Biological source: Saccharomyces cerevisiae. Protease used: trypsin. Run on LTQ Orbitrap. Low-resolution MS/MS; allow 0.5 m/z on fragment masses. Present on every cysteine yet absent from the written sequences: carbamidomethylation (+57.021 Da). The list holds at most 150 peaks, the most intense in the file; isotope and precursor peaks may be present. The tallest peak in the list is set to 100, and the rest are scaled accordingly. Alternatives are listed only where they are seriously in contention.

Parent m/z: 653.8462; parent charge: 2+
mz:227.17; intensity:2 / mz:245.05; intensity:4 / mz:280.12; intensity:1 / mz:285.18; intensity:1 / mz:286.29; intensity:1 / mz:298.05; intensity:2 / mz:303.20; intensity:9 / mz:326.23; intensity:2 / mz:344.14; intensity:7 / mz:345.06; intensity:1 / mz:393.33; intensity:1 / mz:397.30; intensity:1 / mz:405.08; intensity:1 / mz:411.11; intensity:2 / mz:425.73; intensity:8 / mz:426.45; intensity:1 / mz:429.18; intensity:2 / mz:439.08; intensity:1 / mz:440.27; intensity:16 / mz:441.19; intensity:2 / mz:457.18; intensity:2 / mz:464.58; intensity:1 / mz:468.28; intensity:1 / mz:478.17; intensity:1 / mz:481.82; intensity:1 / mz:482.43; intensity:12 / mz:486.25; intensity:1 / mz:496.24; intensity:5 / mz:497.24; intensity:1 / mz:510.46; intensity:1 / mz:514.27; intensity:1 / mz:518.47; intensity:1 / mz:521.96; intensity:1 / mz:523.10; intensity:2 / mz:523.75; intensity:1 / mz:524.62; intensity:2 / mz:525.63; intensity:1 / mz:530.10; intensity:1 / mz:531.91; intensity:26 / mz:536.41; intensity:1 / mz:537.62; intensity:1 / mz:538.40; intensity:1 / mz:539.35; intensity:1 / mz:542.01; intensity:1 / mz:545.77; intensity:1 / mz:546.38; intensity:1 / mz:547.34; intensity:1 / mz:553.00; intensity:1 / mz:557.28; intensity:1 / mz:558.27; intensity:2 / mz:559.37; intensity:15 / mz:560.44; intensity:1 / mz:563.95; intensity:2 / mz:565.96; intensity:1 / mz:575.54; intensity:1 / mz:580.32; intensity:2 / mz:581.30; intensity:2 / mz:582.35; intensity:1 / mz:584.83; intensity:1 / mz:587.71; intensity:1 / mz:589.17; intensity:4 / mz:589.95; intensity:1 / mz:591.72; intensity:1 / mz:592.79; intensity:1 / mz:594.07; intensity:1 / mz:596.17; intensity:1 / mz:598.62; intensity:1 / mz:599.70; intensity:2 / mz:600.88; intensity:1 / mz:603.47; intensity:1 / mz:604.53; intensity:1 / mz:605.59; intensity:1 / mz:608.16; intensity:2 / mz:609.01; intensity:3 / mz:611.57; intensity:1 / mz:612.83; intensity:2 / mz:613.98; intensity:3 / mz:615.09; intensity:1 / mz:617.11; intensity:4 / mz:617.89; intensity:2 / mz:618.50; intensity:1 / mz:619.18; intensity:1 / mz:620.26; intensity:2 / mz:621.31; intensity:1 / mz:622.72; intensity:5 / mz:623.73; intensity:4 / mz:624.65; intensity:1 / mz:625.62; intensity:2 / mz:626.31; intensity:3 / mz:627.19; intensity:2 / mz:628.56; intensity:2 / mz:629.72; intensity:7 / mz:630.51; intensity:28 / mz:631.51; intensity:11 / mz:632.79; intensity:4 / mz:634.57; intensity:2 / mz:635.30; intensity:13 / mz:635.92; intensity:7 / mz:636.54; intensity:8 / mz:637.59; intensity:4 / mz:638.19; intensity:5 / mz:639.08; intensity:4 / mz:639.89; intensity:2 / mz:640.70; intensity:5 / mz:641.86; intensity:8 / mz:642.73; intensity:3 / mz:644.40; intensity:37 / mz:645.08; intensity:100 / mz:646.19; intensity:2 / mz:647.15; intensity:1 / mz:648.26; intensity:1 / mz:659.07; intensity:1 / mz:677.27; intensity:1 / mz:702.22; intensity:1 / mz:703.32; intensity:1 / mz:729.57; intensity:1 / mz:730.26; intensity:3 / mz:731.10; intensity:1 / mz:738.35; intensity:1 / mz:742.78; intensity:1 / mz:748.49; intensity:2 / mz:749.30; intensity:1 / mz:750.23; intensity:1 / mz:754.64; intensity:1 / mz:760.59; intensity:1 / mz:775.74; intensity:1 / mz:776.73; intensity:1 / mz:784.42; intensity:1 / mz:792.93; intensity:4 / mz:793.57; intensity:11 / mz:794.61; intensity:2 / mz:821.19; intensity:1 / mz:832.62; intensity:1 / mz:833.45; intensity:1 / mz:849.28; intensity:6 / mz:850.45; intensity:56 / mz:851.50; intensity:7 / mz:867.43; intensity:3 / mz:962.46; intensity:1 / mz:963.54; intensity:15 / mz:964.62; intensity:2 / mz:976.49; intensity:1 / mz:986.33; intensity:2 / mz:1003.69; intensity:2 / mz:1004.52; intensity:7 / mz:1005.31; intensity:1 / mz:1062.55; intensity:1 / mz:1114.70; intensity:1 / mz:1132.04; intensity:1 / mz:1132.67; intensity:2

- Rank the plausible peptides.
  EDVIGYALHQR[+6.0201] (very strong)

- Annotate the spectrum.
  227.17 b2-H2O+, 245.05 b2+, 326.23 b3-H2O+, 344.14 b3+, 425.73 y7++, 482.43 y8++, 496.24 b5-H2O+, 497.24 b5-H2O+ isotope, 531.91 y9++, 559.37 y4+, 560.44 y4+ isotope, 630.51 y5+, 631.51 y5+ isotope, 645.08 precursor-H2O++, 730.26 b7-H2O+, 731.10 b7-H2O+ isotope, 793.57 y6+, 794.61 y6+ isotope, 850.45 y7+, 851.50 y7+ isotope, 963.54 y8+, 964.62 y8+ isotope

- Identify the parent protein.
  Protein BCH1 (BCH1, Q05029), residues 12 to 22.

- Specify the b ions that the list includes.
  b2 and b3.